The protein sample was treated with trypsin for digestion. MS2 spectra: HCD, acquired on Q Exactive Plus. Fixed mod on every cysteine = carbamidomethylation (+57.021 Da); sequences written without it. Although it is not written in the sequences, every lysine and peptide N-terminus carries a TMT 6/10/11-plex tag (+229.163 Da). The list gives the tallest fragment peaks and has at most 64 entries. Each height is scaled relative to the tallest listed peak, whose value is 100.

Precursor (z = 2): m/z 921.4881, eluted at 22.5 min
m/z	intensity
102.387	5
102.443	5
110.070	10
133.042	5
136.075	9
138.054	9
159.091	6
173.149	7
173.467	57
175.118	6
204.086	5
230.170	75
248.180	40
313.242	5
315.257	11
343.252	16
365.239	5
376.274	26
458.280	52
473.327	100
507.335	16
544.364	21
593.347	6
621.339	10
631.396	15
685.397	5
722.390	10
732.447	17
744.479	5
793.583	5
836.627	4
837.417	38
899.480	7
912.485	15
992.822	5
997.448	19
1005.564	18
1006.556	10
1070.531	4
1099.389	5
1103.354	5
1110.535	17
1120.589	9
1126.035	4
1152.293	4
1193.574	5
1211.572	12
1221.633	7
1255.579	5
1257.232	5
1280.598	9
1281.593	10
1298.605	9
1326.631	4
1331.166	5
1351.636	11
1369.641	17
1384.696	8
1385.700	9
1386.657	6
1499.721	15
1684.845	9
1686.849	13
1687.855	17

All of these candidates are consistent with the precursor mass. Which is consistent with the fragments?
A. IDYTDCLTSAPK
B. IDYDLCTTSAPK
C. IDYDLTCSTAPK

A, which is IDYTDCLTSAPK. Matches among the b and y ions: 20 for A, 15 for B and 13 for C.

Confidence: very high, 99%
Interpreted peaks: immonium C(cam) (133.042), immonium Y (136.075), intact tag (230.170), a1+ (315.257), b1+ (343.252), y1+ (376.274), b2+ (458.280), y2+ (473.327), y3+ (544.364), a3+ (593.347), b3+ (621.339), y4+ (631.396), b4+ (722.390), y5+ (732.447), b5+ (837.417), parent-H2O++ (912.485), b6+ (997.448), y7+ (1005.564), b7+ (1110.535), y8+ (1120.589), b8-H2O+ (1193.574), b8+ (1211.572), y9+ (1221.633), b9-H2O+ (1280.598), b9-H2O+ isotope (1281.593), b9+ (1298.605), b10-H2O+ (1351.636), b10+ (1369.641), y10+ (1384.696), y10+ isotope (1385.700), y11+ (1499.721)